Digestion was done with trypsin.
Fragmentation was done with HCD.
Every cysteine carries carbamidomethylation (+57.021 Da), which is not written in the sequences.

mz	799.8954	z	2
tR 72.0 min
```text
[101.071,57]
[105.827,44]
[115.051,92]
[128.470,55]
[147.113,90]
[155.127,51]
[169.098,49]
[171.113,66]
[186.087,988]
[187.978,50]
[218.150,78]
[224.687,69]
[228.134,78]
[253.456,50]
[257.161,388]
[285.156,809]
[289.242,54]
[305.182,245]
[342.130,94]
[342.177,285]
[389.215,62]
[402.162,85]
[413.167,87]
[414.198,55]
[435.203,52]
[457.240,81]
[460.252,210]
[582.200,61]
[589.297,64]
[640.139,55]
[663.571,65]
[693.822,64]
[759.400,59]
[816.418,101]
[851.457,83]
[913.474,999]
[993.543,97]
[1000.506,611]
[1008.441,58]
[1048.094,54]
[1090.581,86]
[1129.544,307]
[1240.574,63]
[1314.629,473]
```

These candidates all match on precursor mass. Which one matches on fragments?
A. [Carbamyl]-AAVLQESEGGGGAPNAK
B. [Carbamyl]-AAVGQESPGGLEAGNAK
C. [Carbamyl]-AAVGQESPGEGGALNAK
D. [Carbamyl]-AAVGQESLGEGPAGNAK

Choose B, [Carbamyl]-AAVGQESPGGLEAGNAK.

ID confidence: 99%
Annotated peaks:
| m/z | ion |
|---|---|
| 147.113 | y1 |
| 218.150 | y2 |
| 389.215 | y4 |
| 460.252 | y5 |
| 589.297 | y6 |
| 759.400 | y8 |
| 816.418 | y9 |
| 913.474 | y10 |
| 457.240 | y10^2 |
| 1000.506 | y11 |
| 1129.544 | y12 |
| 1314.629 | y14 |
| 115.051 | b1 |
| 186.087 | b2 |
| 285.156 | b3 |
| 342.177 | b4 |
| 1240.574 | y13-17 |
| 257.161 | a3 |
| 171.113 | int(AV) |
| 228.134 | int(AVG) |
| 402.162 | int(GQES) |
| 414.198 | int(VGQE) |
| 101.071 | imm Q |